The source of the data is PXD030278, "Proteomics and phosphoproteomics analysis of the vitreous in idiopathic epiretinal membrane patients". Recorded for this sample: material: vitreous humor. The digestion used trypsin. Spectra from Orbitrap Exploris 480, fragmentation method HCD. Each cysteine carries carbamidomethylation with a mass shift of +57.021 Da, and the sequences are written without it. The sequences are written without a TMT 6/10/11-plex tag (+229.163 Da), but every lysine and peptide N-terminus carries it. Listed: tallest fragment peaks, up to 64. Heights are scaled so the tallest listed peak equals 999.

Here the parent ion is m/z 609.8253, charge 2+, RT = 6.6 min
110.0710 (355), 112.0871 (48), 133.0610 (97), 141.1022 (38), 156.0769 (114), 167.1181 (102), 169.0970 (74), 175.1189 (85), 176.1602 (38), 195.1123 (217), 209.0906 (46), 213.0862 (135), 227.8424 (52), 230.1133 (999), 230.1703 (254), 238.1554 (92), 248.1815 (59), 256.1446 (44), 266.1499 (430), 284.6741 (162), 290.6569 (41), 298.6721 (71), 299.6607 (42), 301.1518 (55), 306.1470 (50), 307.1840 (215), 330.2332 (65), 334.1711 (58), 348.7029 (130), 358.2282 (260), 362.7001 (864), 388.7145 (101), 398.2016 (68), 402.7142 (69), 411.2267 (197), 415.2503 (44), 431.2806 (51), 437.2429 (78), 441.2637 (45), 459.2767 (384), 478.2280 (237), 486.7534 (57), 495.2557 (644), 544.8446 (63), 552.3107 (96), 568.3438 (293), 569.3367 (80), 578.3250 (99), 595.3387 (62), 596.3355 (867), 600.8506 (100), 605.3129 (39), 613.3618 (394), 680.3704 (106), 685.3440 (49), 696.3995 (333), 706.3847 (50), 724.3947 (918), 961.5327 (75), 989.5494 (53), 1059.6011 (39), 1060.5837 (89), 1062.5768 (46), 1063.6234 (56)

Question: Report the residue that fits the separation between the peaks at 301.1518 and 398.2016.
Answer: Difference 97.0498, in line with proline (P) (residue mass 97.0528).

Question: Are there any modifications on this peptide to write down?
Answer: No.

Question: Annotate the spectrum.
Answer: immonium H = 110.07; y(1) = 133.06; internal PA-CO = 141.10; internal PP-CO = 167.12; internal PA = 169.10; internal PP = 195.11; y(2)-NH3 = 213.09; y(2) = 230.11; whole tag = 230.17; internal PPA = 266.15; y(3) = 301.15; a(1) = 330.23; b(1) = 358.23; b(4)++ = 362.70; y(4) = 398.20; b(5)-NH3++ = 402.71; b(5)++ = 411.23; a(2) = 431.28; b(2)-H2O = 441.26; b(2) = 459.28; y(5)-NH3 = 478.23; b(7)-NH3++ = 486.75; y(5) = 495.26; a(3) = 568.34; b(3)-H2O = 578.33; b(3) = 596.34; a(4) = 696.40; b(4)-H2O = 706.38; b(4) = 724.39

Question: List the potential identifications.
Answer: QTHQPPAPN 99%

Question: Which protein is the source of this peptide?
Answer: Complement C1q subcomponent subunit C (C1QC, P02747), residues 127 to 135.

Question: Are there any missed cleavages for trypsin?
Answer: There are none.

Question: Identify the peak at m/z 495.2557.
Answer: It is y(5) at m/z 495.2557: the last 5 residues (PPAPN), charge 1+.

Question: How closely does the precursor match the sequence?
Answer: m/z calculated: 609.8251. Resulting error: +0.4 ppm.